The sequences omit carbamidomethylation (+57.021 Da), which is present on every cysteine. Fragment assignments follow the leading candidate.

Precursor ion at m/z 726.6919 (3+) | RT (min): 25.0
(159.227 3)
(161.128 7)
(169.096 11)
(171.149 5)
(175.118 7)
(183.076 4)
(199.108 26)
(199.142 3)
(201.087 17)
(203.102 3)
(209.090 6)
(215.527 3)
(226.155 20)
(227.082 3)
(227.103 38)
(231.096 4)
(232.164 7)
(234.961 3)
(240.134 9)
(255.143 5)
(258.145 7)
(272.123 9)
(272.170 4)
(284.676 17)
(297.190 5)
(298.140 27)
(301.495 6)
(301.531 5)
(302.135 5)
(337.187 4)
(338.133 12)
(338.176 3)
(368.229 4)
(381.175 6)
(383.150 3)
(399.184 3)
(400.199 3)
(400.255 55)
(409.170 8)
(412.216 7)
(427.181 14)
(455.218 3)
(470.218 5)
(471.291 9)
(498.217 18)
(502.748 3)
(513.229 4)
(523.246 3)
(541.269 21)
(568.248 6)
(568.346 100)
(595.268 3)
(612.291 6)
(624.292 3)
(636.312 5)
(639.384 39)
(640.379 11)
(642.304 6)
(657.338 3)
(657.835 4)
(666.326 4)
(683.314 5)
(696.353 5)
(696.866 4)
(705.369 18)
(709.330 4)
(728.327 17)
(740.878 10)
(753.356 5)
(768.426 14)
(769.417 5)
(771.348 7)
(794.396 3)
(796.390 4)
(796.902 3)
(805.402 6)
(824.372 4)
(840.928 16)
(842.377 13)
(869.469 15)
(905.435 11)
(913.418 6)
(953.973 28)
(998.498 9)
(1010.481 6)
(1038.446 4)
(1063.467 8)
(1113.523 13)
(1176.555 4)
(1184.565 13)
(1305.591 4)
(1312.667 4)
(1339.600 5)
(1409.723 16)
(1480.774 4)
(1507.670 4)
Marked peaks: -
First choice: not identified

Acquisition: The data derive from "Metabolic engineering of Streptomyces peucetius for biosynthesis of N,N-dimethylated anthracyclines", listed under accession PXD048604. The analysed material came from Streptomyces peucetius subsp. caesius. The protease used was trypsin. The spectra come from Q Exactive HF, and fragmentation was by HCD.